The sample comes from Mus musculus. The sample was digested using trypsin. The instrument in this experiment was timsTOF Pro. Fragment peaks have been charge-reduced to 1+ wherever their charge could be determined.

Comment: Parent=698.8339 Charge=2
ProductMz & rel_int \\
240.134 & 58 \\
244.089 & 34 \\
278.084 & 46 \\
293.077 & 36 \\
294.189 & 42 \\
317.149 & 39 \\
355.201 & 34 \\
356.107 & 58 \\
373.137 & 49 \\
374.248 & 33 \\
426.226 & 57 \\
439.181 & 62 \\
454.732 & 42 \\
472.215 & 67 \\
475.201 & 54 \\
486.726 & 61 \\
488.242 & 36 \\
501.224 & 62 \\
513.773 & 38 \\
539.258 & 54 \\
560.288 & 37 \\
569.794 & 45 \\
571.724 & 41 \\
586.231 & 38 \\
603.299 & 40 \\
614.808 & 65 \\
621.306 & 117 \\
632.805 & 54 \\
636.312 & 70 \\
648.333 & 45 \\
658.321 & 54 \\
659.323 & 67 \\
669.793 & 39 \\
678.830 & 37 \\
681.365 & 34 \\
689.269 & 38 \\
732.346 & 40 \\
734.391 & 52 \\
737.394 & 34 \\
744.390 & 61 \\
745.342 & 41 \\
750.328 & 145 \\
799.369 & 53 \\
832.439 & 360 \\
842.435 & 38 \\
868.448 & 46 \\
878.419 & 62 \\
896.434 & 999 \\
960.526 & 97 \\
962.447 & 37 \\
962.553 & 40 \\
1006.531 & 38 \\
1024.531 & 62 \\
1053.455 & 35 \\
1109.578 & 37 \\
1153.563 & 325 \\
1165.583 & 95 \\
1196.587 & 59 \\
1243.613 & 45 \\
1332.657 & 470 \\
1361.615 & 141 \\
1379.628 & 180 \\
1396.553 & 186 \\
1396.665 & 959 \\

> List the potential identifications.
NEEKPVQM(+15.99)MFK - 85% / NEEKPVQMM(+15.99)FK - 15%
Positional isomers that this scan does not fully resolve.

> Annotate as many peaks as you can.
799.369 y(6), 896.434 y(7), 1024.531 y(8), 1153.563 y(9), 244.089 b(2), 373.137 b(3), 501.224 b(4), 486.726 b(8)++, 636.312 y(5)-CH4SO, 960.526 y(8)-CH4SO, 632.805 y(10)-H2O++, 356.107 b(3)-NH3, 750.328 internal PVQM(+15.99)MF

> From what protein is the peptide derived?
Serpin B6 (Serpinb6, Q60854), residues 194 to 204 (shared; other genes: 1).

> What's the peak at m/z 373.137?
You are looking at b(3) at m/z 373.137, which corresponds to the first 3 residues (NEE), charge 1+.